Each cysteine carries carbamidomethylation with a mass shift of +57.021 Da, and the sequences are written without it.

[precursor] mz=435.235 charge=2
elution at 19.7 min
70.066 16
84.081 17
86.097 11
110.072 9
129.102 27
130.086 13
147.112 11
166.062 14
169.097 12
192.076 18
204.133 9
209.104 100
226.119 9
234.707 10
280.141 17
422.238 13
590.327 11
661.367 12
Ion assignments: 147.11 is y1 | 204.13 is y2 | 422.24 is y4 | 590.33 is y6 | 661.37 is y7 | 209.10 is b2 | 280.14 is b3 | 129.10 is y1-H2O | 130.09 is y1-NH3 | 169.10 is int. AP | 70.07 is imm P | 84.08 is imm K-NH3 | 110.07 is imm H
Sequence: AHAPAFAGK, 99%
Formula: C40H60N12O10 | Explained intensity: 81% | Backbone bonds with an ion: 5 of 8 | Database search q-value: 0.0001

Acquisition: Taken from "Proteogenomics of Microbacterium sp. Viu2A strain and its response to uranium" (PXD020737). Origin (species): Microbacterium sp. Shotgun proteomics of the bacterium Microbacterium sp. Viu2A exposed to 10 µM uranyl nitrate versus an unexposed control. Cells were sampled 30 min, 4 h and 24 h after exposure, and proteins were identified against a database derived from the strain's complete genome. The sample: strain: Viu2A. Peptides were produced with trypsin as the protease. Mass spectrometer: Q Exactive HF.